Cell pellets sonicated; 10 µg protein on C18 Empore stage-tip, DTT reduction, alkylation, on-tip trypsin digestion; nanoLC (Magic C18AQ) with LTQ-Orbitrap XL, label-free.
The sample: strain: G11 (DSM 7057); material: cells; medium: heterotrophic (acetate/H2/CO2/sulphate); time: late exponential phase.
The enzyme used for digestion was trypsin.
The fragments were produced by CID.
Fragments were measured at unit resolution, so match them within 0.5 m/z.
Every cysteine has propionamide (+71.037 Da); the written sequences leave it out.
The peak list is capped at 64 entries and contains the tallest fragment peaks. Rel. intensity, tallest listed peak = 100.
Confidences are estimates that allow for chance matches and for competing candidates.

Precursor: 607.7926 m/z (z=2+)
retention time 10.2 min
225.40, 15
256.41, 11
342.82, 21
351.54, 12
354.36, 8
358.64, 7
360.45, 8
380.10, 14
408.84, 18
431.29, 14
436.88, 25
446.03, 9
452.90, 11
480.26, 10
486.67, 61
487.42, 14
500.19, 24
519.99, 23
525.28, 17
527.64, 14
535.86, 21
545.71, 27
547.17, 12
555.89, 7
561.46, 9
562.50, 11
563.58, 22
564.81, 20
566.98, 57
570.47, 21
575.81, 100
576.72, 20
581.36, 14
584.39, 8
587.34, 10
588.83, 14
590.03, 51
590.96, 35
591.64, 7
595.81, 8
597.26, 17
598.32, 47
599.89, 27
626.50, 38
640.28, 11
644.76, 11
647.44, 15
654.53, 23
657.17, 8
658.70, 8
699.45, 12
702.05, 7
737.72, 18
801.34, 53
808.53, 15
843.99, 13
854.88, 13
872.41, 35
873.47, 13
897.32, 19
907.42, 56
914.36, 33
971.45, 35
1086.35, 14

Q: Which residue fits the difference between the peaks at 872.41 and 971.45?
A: The match is valine (V): gap 99.04, residue mass 99.07.

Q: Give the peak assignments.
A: y(5) (525.28); y(7) (801.34); y(8) (872.41); y(8)²⁺ (436.88); y(9) (971.45); y(10)²⁺ (535.86); b(9) (914.36); y(9)²⁺ or b(10)²⁺ (486.67); prec-H2O²⁺ (598.32); y(8)+i (873.47)

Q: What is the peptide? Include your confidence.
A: GSVVAM[+15.9949]ESHGPK
Confidence in the match: secure, 99%

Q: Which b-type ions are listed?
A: b9.